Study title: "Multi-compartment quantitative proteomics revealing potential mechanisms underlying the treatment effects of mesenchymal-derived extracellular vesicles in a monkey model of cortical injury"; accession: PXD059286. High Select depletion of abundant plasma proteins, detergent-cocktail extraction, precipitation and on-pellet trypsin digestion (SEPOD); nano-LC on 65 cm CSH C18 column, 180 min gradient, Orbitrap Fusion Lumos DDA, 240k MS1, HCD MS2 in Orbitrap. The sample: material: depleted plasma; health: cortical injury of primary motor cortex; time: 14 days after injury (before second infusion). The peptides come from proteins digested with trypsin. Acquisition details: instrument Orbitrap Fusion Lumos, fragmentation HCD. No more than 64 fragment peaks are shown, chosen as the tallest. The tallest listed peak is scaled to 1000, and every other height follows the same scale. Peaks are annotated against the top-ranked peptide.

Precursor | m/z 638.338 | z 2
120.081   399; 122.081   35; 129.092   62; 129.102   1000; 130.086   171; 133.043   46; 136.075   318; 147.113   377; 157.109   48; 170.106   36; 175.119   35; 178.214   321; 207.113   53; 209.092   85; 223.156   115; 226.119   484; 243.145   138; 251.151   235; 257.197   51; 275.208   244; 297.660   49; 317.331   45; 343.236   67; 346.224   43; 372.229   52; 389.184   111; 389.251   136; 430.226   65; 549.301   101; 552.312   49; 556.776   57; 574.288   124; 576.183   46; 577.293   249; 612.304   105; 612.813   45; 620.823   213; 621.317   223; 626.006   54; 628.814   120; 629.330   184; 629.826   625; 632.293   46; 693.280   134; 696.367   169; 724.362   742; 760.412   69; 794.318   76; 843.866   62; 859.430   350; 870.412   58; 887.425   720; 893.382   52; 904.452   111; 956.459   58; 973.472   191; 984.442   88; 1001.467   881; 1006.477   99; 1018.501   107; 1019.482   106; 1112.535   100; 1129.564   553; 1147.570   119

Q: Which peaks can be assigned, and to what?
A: 147.11 y1 +K; 275.21 y2 +K; 389.25 y3 +N; 552.31 y4 +Y; 1006.48 y7 +C[Carbamidomethyl]FF; 430.23 b3 +RLC[Carbamidomethyl]; 577.29 b4 +F; 724.36 b5 +F; 887.43 b6 +Y; 1001.47 b7 +N; 1129.56 b8 +K; 129.10 y1-H2O; 130.09 y1-NH3; 257.20 y2-H2O; 372.23 y3-NH3; 984.44 b7-NH3; 1112.54 b8-NH3; 556.78 b8-NH3++; 549.30 a4; 696.37 a5; 859.43 a6; 973.47 a7; 629.33 precursor-H2O++; 629.83 precursor-NH3++; 243.15 internal NK; 120.08 imm F; 133.04 imm C(cam); 136.08 imm Y

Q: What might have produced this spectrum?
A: RLC[Carbamidomethyl]FFYNKK - 99%